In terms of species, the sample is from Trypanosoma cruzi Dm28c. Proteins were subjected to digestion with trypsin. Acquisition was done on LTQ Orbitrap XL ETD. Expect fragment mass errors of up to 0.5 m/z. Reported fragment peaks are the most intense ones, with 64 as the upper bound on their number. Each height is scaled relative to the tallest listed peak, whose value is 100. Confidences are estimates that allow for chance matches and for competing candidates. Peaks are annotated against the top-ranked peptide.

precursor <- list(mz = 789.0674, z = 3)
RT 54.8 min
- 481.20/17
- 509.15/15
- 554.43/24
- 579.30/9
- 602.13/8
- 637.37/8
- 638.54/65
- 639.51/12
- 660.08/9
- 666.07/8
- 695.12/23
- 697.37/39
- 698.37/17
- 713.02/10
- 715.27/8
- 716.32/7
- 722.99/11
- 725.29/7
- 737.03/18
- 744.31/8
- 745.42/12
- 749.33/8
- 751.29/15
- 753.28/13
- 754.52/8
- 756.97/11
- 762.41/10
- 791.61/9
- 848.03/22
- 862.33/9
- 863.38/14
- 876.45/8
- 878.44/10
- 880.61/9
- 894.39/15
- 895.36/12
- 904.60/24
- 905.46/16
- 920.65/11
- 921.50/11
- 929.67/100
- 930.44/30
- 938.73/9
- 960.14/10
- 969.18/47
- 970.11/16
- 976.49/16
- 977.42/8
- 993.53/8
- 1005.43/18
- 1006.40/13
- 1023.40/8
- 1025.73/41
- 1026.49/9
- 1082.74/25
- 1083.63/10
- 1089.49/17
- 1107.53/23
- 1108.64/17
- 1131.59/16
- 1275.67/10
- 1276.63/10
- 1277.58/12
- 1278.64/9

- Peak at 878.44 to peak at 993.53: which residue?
  Here the gap is 115.09, a match for aspartate (D) with its residue mass of 115.03.

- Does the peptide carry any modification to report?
  Yes. To report: carbamidomethylation on C10.

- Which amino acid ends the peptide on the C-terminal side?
  Lysine, symbol K.

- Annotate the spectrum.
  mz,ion
697.37,y7-H2O
698.37,y7-H2O isotope
715.27,y7
722.99,y12++
744.31,b12++
751.29,y19+++
791.61,y13++
848.03,y14++
878.44,y8
969.18,y16++
976.49,y9-NH3
977.42,y9-NH3 isotope
993.53,y9
1025.73,y17++
1082.74,y18++

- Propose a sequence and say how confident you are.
  NSNLELIHYC[Carbamidomethyl]KDYLEGLGVK
Confidence: high